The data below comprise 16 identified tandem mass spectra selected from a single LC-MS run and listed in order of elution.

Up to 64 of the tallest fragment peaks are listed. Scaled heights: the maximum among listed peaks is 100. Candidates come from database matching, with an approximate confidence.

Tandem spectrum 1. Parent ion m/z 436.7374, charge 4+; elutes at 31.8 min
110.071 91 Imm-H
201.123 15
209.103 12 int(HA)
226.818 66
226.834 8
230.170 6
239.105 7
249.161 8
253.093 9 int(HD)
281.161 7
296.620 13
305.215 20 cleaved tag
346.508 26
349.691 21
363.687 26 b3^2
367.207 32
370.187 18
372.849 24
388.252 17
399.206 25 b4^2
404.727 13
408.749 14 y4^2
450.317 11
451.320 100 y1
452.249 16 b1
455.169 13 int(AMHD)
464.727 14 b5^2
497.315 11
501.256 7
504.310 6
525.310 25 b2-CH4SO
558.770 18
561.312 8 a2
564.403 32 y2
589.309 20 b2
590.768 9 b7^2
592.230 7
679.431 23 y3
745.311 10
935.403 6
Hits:
1) [TMTpro]-M[Oxidation]HHAMHDLK[TMTpro] | 99%

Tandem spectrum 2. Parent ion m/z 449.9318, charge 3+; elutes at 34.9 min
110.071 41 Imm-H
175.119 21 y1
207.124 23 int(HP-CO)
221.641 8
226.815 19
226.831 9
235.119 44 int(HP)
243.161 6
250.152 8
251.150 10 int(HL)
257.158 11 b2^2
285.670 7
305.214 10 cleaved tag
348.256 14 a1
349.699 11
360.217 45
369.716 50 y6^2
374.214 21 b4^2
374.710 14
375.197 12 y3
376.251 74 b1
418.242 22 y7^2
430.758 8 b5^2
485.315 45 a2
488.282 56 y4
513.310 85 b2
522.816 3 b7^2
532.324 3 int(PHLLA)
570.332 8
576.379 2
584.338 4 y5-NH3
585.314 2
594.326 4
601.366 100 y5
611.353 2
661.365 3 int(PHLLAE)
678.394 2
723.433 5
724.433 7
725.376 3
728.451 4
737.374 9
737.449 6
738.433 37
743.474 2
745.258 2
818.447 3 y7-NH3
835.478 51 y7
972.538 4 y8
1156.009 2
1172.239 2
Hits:
1) [TMTpro]-AHPHLLAER | 99%

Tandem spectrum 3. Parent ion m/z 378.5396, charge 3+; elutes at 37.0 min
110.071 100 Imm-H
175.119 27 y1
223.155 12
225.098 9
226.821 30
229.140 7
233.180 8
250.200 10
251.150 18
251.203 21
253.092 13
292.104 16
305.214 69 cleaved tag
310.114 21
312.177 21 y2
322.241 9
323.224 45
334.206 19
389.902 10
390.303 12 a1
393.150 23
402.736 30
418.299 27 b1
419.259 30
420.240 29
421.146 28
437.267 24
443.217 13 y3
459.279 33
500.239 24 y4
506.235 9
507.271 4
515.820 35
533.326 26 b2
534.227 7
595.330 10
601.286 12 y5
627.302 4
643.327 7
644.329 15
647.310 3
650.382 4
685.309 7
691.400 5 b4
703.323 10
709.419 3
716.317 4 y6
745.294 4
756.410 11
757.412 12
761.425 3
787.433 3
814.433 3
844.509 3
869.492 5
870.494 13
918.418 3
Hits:
1) [TMTpro]-LDTGMHR | 99%

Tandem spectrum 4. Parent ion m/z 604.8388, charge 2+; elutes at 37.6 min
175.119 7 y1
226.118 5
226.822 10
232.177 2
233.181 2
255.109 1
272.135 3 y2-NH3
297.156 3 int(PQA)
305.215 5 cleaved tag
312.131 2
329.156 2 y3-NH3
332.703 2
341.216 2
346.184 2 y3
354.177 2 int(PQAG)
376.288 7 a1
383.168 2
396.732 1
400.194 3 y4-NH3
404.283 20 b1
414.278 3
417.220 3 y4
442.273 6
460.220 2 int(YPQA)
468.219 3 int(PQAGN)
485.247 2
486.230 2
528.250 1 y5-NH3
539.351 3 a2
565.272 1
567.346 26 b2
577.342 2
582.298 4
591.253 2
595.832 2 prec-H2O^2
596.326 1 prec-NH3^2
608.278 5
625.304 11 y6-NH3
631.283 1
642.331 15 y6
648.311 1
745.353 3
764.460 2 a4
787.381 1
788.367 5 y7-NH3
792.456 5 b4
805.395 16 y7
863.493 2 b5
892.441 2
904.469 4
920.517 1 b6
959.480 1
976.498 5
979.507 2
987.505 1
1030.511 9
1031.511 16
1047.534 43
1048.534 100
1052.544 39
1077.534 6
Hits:
1) [TMTpro]-VYPQAGNR | 99%

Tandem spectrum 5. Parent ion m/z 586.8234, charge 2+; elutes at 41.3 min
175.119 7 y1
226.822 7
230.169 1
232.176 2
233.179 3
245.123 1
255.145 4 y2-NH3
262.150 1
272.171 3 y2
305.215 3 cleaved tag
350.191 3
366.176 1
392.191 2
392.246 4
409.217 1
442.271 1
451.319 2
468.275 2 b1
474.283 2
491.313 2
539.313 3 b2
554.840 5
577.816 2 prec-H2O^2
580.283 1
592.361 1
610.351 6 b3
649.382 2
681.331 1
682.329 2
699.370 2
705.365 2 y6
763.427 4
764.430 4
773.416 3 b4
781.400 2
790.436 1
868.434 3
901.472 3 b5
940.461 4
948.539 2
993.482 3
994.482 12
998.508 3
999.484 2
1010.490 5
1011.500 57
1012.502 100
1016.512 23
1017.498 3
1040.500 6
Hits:
1) [TMTpro]-YAAYQPR | 90%
Looks chimeric with: [TMTpro]-SVTGNFSR (2+, m/z 586.32): 262.150: y2, 409.217: y3, 491.313: b2, 580.283: y5, 592.361: b3, 649.382: b4, 681.331: y6, 763.427: b5

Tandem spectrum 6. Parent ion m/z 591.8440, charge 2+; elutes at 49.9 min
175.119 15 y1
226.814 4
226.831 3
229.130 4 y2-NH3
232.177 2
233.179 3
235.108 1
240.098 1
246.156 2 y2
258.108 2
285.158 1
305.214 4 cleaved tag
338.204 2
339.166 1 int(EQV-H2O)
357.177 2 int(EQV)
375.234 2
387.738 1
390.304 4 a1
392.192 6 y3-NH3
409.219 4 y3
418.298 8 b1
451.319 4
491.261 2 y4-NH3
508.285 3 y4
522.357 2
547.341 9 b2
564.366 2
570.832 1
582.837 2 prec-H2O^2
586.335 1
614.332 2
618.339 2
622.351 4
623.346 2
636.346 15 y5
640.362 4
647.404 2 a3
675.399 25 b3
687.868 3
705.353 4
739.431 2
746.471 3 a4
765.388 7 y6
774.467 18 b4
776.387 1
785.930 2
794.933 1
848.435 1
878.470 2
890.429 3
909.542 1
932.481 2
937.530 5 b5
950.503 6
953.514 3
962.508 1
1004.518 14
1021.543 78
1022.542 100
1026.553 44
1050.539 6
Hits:
1) [TMTpro]-IEQVYAR | 99%

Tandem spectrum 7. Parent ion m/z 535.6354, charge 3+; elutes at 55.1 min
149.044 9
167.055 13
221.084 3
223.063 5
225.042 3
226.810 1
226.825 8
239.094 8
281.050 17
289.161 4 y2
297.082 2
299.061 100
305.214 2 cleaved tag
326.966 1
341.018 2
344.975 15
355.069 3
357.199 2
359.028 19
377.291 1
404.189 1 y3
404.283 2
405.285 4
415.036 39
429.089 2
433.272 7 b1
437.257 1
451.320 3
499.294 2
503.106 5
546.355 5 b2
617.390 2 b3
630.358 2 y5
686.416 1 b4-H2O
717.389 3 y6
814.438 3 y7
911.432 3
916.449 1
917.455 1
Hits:
1) [TMTpro]-QLASSPSIIDNR | 90%

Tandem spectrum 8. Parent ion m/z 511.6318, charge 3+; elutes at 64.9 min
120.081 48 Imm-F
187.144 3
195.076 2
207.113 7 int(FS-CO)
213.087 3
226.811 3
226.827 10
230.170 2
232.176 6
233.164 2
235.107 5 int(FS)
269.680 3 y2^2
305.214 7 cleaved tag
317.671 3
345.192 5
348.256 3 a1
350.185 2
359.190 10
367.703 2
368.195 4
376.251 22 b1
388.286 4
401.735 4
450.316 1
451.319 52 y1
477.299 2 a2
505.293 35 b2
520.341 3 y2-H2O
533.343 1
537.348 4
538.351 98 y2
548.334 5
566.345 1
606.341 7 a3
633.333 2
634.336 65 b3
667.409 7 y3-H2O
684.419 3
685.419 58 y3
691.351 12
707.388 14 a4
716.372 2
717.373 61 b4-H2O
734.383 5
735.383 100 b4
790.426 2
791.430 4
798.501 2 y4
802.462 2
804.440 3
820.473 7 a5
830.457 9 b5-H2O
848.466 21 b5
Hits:
1) [TMTpro]-AEETIFSK[TMTpro] | 99%

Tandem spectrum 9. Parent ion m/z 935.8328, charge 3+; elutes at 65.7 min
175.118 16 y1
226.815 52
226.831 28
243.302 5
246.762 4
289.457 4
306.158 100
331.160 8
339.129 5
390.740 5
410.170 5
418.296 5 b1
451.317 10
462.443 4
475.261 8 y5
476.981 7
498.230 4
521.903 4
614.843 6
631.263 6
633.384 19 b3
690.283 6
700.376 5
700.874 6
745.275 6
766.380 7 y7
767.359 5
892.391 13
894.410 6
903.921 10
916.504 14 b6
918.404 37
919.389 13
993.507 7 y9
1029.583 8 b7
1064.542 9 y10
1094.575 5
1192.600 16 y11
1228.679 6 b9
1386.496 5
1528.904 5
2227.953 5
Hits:
1) [TMTpro]-LNTPGELQANGTIQAVQYQGAATR | 90%

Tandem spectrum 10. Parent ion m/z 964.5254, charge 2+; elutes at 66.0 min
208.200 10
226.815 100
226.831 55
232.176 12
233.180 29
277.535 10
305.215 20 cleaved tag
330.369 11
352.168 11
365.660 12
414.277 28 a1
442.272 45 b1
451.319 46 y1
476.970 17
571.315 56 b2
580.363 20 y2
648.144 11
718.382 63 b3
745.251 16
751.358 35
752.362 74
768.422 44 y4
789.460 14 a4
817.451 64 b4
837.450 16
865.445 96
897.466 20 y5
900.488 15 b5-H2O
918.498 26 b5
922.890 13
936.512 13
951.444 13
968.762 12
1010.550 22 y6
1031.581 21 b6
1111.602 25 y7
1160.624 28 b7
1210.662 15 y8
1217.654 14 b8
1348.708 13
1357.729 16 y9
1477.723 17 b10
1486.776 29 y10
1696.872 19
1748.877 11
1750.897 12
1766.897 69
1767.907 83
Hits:
1) [TMTpro]-HEFVTLEGMEK[TMTpro] | 99%

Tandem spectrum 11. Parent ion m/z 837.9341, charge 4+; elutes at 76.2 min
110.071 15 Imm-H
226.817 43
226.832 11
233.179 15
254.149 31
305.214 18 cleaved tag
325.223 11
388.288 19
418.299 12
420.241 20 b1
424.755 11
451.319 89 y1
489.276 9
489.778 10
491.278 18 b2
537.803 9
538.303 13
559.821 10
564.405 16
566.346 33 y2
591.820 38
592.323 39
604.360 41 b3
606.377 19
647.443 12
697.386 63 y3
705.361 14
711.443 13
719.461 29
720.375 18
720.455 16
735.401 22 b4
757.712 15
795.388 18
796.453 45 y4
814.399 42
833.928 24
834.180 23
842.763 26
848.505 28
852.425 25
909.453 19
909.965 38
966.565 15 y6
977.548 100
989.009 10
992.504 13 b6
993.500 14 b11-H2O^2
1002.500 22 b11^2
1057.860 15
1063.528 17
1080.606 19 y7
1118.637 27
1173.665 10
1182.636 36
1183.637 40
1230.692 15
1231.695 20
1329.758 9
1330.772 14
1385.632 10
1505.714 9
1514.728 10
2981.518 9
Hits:
1) [TMTpro]-DALMQEYDDK[TMTpro]WHQNGLVMDK[TMTpro] | 99%
Looks chimeric with: [TMTpro]-LTSIEEPVGVPSATDM[Oxidation]IK[TMTpro] (3+, m/z 837.80): 564.405: y2, 606.377: b3, 711.443: y3, 719.461: b4, 848.505: b5, 977.548: b6, 1173.665: b8, 1182.636: y8, 1230.692: b9, 1329.758: b10

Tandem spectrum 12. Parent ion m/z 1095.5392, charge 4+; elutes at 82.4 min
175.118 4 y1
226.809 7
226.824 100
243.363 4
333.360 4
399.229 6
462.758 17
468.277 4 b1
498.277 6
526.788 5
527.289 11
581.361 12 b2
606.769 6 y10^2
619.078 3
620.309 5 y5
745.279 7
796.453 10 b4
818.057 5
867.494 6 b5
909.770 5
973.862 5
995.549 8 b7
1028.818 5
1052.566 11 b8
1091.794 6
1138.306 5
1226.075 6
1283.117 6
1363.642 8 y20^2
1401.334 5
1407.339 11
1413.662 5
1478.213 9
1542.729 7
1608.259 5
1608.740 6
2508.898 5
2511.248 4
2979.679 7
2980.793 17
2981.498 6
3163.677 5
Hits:
1) [TMTpro]-YLSQAGAGLMELDYLPSDK[TMTpro]VYEDEHPNDDSSRR | 90%

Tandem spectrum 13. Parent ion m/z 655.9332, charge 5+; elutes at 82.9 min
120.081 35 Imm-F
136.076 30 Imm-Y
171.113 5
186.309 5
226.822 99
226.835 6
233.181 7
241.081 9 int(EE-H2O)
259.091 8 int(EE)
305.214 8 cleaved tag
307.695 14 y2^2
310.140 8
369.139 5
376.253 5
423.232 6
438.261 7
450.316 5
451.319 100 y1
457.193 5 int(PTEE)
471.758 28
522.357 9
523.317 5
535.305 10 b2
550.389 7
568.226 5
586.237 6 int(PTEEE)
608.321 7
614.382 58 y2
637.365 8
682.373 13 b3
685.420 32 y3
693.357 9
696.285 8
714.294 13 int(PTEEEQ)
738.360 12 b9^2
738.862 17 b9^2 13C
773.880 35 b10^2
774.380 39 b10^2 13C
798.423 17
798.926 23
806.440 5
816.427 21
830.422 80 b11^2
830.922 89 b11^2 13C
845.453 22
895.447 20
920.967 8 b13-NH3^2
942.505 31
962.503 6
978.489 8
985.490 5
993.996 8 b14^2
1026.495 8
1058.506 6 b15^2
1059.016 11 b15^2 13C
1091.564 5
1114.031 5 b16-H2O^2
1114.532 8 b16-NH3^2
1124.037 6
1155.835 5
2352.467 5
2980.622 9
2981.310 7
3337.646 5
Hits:
1) [TMTpro]-TEFLFM[Oxidation]DRDALPTEEEQFAAYK[TMTpro] | 90%

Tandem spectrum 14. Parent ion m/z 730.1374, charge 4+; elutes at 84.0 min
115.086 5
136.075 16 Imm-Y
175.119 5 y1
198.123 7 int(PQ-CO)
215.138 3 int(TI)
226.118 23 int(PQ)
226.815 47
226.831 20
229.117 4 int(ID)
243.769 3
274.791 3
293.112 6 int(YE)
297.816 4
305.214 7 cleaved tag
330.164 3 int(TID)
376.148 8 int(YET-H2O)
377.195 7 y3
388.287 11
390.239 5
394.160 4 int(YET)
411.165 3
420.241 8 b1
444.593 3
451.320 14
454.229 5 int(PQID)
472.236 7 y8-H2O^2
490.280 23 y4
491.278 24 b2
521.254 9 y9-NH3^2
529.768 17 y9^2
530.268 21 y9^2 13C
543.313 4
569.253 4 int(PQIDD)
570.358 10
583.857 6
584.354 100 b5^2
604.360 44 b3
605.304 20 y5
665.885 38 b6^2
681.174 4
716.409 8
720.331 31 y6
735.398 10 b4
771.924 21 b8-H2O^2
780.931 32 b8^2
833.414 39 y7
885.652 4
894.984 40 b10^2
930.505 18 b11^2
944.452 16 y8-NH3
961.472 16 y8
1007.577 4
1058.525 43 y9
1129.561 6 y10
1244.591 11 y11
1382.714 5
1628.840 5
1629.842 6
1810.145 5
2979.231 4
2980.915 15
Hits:
1) [TMTpro]-DALMK[TMTpro]YETIDAPQIDDLMAR | 99%

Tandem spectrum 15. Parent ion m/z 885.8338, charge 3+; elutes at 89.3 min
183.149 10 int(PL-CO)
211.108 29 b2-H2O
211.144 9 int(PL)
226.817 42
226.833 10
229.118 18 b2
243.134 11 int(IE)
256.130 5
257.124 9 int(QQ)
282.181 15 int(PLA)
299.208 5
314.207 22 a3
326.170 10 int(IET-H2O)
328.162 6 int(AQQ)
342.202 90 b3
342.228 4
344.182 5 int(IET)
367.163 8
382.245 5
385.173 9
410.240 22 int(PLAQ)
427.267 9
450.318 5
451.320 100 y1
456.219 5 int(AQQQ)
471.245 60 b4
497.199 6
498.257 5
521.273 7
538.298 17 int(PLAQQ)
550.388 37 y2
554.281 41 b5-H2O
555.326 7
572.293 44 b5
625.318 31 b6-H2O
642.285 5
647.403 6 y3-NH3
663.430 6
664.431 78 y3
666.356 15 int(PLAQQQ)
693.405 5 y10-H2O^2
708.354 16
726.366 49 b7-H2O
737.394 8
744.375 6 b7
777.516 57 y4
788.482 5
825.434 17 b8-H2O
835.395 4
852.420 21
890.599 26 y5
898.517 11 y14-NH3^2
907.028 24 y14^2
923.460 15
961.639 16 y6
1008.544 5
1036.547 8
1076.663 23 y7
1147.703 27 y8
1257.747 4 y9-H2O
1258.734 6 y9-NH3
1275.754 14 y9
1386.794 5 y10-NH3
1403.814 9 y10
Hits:
1) [Acetyl]-SVIETATVPLAQQQADALLNVK[TMTpro] | 99%

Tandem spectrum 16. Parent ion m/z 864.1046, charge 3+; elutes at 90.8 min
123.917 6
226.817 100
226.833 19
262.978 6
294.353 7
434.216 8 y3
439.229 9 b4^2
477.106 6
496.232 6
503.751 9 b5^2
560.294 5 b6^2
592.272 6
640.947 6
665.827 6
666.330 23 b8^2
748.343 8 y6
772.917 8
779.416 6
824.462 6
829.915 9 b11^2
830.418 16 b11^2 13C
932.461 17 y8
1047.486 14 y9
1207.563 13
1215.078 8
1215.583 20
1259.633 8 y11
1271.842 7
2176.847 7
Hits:
1) [TMTpro]-WDRDELPDVIDALANEMQR | 90%

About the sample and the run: Proteins were digested with trypsin. Analysis was carried out on Orbitrap Fusion Lumos.